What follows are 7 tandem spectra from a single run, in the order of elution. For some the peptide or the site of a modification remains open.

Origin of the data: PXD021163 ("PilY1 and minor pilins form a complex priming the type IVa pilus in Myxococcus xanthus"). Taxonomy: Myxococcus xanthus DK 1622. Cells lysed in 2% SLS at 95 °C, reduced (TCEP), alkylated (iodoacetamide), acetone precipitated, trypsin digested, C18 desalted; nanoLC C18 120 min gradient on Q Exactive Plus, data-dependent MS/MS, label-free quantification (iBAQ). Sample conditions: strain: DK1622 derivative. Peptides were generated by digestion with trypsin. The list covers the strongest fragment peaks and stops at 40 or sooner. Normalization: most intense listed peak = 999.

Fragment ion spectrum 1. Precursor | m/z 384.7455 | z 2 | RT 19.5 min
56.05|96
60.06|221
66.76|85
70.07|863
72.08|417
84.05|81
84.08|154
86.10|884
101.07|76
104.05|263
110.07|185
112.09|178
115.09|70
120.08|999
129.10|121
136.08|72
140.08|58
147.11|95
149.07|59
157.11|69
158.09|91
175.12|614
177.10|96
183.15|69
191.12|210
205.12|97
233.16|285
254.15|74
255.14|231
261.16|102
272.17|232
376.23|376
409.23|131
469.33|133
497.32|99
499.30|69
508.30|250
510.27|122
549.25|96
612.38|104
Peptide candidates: none found

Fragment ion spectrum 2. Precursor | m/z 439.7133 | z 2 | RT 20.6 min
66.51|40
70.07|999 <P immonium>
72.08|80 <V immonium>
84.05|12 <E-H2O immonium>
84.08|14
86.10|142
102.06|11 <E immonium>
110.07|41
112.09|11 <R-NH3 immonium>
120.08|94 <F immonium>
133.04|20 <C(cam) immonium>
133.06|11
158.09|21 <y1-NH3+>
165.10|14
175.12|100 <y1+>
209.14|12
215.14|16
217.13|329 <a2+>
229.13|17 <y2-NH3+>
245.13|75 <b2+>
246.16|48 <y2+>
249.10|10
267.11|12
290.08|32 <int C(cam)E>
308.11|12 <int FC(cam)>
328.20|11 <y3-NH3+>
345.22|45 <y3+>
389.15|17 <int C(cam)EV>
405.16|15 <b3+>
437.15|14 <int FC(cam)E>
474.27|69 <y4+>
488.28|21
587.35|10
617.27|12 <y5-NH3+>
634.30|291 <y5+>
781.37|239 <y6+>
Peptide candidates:
#1 PFC(cam)EVAR: probable
Order not shown by the fragments: none

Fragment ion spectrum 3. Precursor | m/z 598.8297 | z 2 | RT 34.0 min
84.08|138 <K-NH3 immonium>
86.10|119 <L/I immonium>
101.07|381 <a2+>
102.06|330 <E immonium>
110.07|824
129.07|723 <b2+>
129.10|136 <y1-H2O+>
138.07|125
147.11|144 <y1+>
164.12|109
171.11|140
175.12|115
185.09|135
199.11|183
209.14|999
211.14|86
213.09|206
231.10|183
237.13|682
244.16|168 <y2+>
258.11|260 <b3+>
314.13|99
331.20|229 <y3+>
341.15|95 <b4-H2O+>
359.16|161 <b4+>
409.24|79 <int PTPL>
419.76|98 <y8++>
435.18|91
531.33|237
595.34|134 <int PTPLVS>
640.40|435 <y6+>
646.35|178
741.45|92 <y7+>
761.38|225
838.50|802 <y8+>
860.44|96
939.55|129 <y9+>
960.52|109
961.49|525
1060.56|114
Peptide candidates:
#1 GAETPTPLVSPK: probable
Order not shown by the fragments: G1-A2, P7-V9

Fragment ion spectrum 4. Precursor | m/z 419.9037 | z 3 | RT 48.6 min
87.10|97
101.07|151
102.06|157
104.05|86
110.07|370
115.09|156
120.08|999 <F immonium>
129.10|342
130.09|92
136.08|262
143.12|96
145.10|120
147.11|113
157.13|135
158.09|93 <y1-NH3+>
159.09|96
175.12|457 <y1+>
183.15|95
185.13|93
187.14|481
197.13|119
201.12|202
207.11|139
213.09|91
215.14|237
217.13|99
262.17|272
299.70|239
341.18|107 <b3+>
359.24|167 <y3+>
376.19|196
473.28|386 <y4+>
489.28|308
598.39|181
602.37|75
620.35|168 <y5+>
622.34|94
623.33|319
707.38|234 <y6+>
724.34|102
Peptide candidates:
#1 PKDPLSFNAIR: probable
Order not shown by the fragments: P1-D3, P4-L5, A9-I10

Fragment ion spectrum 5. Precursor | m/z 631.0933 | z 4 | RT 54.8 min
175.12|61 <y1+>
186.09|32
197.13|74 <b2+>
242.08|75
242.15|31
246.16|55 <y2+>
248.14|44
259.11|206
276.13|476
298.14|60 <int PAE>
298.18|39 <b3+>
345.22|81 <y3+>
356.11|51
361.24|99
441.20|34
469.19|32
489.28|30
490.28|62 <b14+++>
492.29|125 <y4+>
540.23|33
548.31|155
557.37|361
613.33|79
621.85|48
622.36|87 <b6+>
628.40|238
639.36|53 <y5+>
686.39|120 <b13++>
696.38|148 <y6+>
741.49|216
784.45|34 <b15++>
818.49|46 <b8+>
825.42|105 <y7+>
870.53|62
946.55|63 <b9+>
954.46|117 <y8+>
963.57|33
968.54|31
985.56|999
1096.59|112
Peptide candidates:
#1 PVTRPAPVQKPAEPVEEGFFVAR: probable
Order not shown by the fragments: P1-V2, R4-A6, P7-V8, K10-E13

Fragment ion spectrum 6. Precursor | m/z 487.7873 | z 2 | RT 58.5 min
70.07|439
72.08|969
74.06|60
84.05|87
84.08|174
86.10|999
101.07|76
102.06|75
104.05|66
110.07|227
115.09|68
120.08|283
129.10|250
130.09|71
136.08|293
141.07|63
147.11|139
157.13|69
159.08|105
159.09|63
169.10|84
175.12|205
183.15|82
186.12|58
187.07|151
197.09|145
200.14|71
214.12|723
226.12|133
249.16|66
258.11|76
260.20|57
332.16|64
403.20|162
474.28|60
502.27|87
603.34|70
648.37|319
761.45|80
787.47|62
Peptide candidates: none found

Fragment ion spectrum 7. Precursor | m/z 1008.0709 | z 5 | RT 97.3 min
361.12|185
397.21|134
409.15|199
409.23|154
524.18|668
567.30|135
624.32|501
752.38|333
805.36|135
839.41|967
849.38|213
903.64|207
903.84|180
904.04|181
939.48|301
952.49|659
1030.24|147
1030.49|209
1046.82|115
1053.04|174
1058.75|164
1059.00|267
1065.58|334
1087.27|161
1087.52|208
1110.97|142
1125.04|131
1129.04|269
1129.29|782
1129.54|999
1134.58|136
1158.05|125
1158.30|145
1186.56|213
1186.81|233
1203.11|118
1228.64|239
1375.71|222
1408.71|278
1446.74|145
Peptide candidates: unknown